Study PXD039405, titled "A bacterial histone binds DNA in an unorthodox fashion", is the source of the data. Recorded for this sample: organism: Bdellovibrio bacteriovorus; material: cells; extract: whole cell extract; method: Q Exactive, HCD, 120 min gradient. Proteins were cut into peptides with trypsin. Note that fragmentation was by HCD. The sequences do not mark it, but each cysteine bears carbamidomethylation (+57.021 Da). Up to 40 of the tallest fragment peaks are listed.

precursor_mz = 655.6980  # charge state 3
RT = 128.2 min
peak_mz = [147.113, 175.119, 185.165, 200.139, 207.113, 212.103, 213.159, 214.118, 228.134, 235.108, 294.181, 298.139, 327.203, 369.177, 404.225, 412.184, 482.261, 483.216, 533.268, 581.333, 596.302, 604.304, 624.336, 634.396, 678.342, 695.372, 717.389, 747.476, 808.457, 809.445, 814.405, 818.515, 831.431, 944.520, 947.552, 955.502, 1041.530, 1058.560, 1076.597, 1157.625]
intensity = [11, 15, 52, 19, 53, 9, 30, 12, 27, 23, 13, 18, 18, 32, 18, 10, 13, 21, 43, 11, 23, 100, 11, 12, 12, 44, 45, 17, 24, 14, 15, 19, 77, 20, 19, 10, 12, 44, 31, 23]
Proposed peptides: {"VINPAEAIVNLNLAEQTR": "99%"}
Modified residues: none; Calculated monoisotopic mass: 1964.0691 Da; Precursor error: +1.6 ppm; Cleavages seen: 13 of 17; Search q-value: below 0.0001; Source protein: RNA polymerase sigma factor SigA (sigA, A0A150WRT7); Protein's organism: Bdellovibrio bacteriovorus; Measured neutral mass: 1964.072 Da; Residues whose order the peaks leave open: V1-I2, P4-E6, Q16-T17
Ion assignments: {"175.119": "y1", "185.165": "a2", "200.139": "IN-CO internal", "212.103": "NP internal", "213.159": "b2", "214.118": "VN internal", "228.134": "IN internal", "298.139": "PAE internal", "327.203": "b3", "369.177": "PAEA internal", "404.225": "y3", "412.184": "NPAE internal", "482.261": "PAEAI internal", "533.268": "y4", "581.333": "PAEAIV internal", "604.304": "y5", "624.336": "b6", "678.342": "b7-NH3", "695.372": "b7", "717.389": "y6", "808.457": "b8", "814.405": "y7-NH3", "831.431": "y7", "944.520": "y8", "1041.530": "y9-NH3", "1058.560": "y9", "1157.625": "y10"}
Apparently also in the isolation window: AYEEALNLLFK, charge 2, m/z 655.85; its peaks: y1 147.113, b2 235.108, y2 294.181, y5 634.396, y6 747.476, y7 818.515, y8 947.552, y9 1076.597